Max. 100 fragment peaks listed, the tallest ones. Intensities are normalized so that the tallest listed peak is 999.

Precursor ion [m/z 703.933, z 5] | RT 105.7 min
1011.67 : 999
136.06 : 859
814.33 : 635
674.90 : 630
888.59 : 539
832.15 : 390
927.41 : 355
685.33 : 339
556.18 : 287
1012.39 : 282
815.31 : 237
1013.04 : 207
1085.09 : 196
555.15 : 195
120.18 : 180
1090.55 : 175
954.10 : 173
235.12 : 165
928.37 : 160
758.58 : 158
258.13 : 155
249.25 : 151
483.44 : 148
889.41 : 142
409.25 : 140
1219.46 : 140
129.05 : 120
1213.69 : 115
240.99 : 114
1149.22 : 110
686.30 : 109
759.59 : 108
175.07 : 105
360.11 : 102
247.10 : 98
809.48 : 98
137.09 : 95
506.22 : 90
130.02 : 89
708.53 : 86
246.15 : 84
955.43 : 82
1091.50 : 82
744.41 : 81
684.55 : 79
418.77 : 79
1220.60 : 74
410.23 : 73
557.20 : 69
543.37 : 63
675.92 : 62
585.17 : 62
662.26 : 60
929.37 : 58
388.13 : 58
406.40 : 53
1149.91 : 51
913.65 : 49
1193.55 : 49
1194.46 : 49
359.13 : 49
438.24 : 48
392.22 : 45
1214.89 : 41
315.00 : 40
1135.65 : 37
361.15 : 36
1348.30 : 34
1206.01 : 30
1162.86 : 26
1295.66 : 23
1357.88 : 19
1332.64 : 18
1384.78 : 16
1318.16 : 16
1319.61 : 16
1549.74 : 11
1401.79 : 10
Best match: SGRHIGLDELDNHAFLMDFQEYLEEFYAR
Confidence: secure
Next best: none in contention
Elemental formula: C158H227N41O49S
Monoisotopic mass: 3514.6252 Da
Bond coverage: 19 of 28
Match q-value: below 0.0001
Measured neutral mass: 3514.629 Da
Residues whose order the peaks leave open: S1-H4, I5-D8, L10-D11, N12-A14
Fragment assignments: 175.07 y1 | 246.15 y2 | 409.25 y3 | 556.18 y4 | 685.33 y5 | 814.33 y6 | 927.41 y7 | 1090.55 y8 | 438.24 b4 | 418.77 b8++ | 483.44 b9++ | 1193.55 b11 | 758.58 b14++ | 506.22 b14+++ | 832.15 b15++ | 555.15 b15+++ | 888.59 b16++ | 954.10 b17++ | 1011.67 b18++ | 674.90 b18+++ | 1085.09 b19++ | 1149.22 b20++ | 1213.69 b21++ | 809.48 b21+++ | 392.22 y3-NH3 | 1219.46 y9 or y19++ | 120.18 F immonium | 136.06 Y immonium | 557.20 y4 M+1 | 686.30 y5 M+1 | 815.31 y6 M+1 | 928.37 y7 M+1 | 1091.50 y8 M+1

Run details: Cleaved with trypsin. Recorded with HCD fragmentation (instrument: Orbitrap Fusion). Fragment masses are of low resolution, good to about 0.5 m/z.